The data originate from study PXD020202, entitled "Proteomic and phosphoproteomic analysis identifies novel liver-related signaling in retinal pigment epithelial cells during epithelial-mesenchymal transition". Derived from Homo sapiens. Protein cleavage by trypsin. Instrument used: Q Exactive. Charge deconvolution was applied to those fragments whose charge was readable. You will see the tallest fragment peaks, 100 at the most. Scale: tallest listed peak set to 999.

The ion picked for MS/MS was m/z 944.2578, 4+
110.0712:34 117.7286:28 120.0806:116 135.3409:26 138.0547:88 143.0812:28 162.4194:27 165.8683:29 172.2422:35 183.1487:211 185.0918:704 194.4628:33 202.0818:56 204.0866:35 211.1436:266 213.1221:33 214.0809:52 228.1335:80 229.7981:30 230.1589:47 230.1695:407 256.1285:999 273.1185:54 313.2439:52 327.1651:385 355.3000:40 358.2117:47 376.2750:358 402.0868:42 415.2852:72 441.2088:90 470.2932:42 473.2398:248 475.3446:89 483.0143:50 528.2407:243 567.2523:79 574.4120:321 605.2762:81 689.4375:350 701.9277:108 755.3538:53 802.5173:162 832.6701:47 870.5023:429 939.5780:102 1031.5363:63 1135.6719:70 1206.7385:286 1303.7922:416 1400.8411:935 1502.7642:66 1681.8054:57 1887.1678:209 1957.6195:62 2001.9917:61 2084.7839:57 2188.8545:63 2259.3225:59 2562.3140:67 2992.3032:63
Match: (+42.01)-AAAANSGSSLPLFDC(+57.02)PTWAGK(+229.16)PPPGLHLDVVK(+229.16) (probable, 90%)
Calculated monoisotopic mass: 3773.0016 Da | Share of listed intensity explained: 81% | Bond coverage: 15 of 31 | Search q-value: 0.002 | Source protein: Nuclear inhibitor of protein phosphatase 1 (PPP1R8, Q12972) | Position in protein: 2-33 | Organism: Homo sapiens | Measured neutral mass: 3773.002 Da | Order not fixed by the main ion series: A1-A2, G7-C15, P16-K21, P24-L26
Labelled peaks: 110.0712 imm H, 120.0806 imm F, 143.0812 AA internal, 183.1487 LP-CO internal, 185.0918 b(2), 202.0818 NS internal, 211.1436 LP internal, 228.1335 a(3), 230.1695 intact tag, 256.1285 b(3), 273.1185 ANS internal, 327.1651 b(4), 358.2117 PLF internal, 376.2750 y(1), 415.2852 GK(+229.16) internal, 441.2088 b(5), 470.2932 y(6)++, 473.2398 PLFD internal, 475.3446 y(2), 528.2407 b(6), 567.2523 b(7)-H2O, 574.4120 y(3), 689.4375 y(4), 802.5173 y(5), 870.5023 PTWAGK(+229.16) internal, 939.5780 y(6), 1135.6719 y(17)++, 1206.7385 y(9), 1303.7922 y(10), 1400.8411 y(11)